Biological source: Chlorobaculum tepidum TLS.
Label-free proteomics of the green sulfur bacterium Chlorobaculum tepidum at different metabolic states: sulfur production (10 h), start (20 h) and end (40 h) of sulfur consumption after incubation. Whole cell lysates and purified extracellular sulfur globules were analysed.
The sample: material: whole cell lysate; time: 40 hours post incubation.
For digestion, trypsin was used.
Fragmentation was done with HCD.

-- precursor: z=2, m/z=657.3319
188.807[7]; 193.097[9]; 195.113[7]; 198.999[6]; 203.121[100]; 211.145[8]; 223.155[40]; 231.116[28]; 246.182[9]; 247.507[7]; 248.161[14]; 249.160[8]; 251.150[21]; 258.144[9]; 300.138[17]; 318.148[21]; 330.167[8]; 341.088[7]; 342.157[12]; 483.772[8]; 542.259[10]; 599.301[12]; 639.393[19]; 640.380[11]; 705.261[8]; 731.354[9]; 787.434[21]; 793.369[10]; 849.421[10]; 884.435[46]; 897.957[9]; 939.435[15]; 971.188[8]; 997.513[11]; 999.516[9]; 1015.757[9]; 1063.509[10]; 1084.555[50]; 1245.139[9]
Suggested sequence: HIM[Oxidation]EPPAFEVK
Match confidence: 0.90
Lower-ranked matches: none
Modifications: oxidation on M3 | Formula: C60H92N14O17S | Cleavages seen: 4 of 10 | Protein: Osmotically inducible protein C (CT0949, Q8KDU5) | Location: 119-129 | Taxon: Chlorobaculum tepidum | Precursor neutral mass: 1312.649 Da
Identified fragments: 223.155: a2+, 246.182: y2+, 251.150: b2+, 787.434: y7+, 939.435: b8+, 999.516: y9-CH4SO+, 1063.509: y9+
Looks chimeric with: MVSLGIDTYSTK/2 at m/z 657.83, with 231.116: b2+, 248.161: y2+, 318.148: b3+, 599.301: y5+, 884.435: y8+, 997.513: y9+, 1084.555: y10+